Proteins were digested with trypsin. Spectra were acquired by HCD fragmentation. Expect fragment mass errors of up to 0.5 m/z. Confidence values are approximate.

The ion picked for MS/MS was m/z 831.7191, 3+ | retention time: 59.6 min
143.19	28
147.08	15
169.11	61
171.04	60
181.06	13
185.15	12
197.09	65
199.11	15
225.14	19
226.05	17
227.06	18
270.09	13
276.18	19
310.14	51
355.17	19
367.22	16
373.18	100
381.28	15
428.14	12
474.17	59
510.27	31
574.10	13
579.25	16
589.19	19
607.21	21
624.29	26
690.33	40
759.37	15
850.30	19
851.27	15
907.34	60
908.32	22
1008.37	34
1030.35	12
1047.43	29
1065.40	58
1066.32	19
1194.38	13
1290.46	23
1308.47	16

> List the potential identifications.
GLVPVLAENYENEGTGC[Carbamidomethyl]TDTPEK - 0.99

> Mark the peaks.
y1 = 147.08 | b2 = 171.04 | b3 = 270.09 | y2 = 276.18 | y3-18 = 355.17 | b4 = 367.22 | y3 = 373.18 | y4 = 474.17 | b6 = 579.25 | y5 = 589.19 | y6 = 690.33 | y7 = 850.30 | y8 = 907.34 | y8 M+1 = 908.32 | y9 = 1008.37 | y10-18 = 1047.43 | y10 = 1065.40 | y10 M+1 = 1066.32 | y11 = 1194.38 | y12-18 = 1290.46 | y12 = 1308.47

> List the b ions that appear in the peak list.
b2, b3, b4 and b6.

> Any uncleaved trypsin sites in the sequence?
No missed cleavages.